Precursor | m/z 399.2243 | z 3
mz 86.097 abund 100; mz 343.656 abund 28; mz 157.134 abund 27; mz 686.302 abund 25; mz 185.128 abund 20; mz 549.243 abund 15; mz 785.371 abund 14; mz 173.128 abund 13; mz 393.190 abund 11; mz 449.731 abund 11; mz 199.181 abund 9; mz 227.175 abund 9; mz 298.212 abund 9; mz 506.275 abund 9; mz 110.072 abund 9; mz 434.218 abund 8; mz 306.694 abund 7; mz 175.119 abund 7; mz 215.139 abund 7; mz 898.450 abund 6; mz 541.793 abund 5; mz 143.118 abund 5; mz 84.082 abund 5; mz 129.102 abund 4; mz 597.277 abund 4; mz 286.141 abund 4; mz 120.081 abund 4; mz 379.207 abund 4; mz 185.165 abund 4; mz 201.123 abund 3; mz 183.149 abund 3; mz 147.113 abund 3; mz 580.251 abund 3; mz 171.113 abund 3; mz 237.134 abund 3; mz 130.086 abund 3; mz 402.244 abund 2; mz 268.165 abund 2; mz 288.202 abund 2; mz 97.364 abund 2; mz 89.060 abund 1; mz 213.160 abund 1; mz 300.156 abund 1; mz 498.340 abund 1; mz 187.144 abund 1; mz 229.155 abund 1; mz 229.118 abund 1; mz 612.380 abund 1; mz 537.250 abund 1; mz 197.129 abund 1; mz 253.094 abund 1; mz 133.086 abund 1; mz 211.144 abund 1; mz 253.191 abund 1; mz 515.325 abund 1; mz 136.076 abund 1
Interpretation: LALLVHDMQR
Est. probability: 99%
Molecular formula: C52H90N16O14S | Mass error: -2.7 ppm | Explained intensity: 77% | Bond coverage: 8 of 9 | Protein: Isochorismatase (Pden_2383, A1B4M9) | Residues whose order the peaks leave open: M8-Q9
Peaks accounted for: {"imm L/I": 86.097, "y(5)++": 343.656, "a(2)": 157.134, "y(5)": 686.302, "b(2)": 185.128, "y(4)": 549.243, "y(6)": 785.371, "y(6)++": 393.190, "y(7)++": 449.731, "internal-LL-CO": 199.181, "internal-LL": 227.175, "b(3)": 298.212, "y(8)++": 506.275, "imm H": 110.072, "y(3)": 434.218, "y(1)": 175.119, "y(7)": 898.450, "y(9)++": 541.793, "internal-LV-CO": 185.165, "internal-VH": 237.134, "internal-LV": 213.160, "y(7)+++": 300.156, "internal-HD": 253.094}

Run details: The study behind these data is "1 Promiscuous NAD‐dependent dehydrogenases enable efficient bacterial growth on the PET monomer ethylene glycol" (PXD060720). Sampled organism(s): Paracoccus denitrificans SD1. Sample conditions: material: cells. Proteolysis was carried out with trypsin. Which instrument and fragmentation? Orbitrap Exploris 480 and HCD.